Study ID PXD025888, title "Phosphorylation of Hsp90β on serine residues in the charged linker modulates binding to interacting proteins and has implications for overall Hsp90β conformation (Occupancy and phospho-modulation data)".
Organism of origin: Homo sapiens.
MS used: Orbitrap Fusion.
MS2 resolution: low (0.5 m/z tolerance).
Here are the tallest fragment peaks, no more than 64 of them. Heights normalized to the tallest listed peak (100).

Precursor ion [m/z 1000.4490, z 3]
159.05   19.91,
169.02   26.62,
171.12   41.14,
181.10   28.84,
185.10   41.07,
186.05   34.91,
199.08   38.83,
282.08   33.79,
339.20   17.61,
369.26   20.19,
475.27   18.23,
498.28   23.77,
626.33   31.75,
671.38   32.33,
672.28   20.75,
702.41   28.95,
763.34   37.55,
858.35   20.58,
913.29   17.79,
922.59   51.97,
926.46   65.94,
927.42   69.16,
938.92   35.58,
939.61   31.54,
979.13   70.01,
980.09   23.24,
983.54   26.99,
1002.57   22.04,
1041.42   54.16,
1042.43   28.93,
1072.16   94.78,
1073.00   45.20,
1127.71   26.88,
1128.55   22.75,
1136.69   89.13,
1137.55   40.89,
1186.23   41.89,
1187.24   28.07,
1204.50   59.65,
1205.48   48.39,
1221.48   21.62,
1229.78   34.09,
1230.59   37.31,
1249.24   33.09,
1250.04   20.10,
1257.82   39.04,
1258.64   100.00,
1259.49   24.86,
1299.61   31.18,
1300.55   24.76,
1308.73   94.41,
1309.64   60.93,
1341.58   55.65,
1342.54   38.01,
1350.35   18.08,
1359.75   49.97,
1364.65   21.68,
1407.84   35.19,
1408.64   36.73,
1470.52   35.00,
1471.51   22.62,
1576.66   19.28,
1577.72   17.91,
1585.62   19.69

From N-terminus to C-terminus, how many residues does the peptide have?
Peptide length = 25 residues.

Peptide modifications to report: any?
Yes. What should be reported: a heavy SILAC label on R25.

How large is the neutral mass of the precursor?
Evaluating 3 × (m/z − 1.00728) gives 2998.325 Da.

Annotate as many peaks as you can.
m/z 185.10: y1 +R(+10.01)
m/z 369.26: y3 +IA
m/z 498.28: y4 +E
m/z 626.33: y5 +Q
m/z 763.34: y6 +H
m/z 926.46: y7 +Y
m/z 1041.42: y8 +D
m/z 1204.50: y9 +Y
m/z 1341.58: y10 +H
m/z 671.38: y10++
m/z 1470.52: y11 +E
m/z 1585.62: y12 +D
m/z 858.35: y13++ +E
m/z 922.59: y14++ +E
m/z 979.13: y15++ +L
m/z 1072.16: y16++ +W
m/z 1136.69: y17++ +E
m/z 1186.23: y18++ +V
m/z 1229.78: y19++ +S
m/z 1257.82: y20++ +G
m/z 1308.73: y21++ +T
m/z 1407.84: y23++ +PT
m/z 938.92: y23+++
m/z 913.29: y14-H2O++
m/z 169.02: b2-NH3
m/z 159.05: immonium W
m/z 1042.43: y8 isotope
m/z 1205.48: y9 isotope
m/z 1342.54: y10 isotope
m/z 1471.51: y11 isotope

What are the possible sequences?
ANPTTGSVEWLEEDEHYDYHQEIAR(+10.01) (near certain, 99%)

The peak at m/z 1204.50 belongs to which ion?
m/z 1204.50: y9, the last 9 residues (YDYHQEIAR), charge 1+.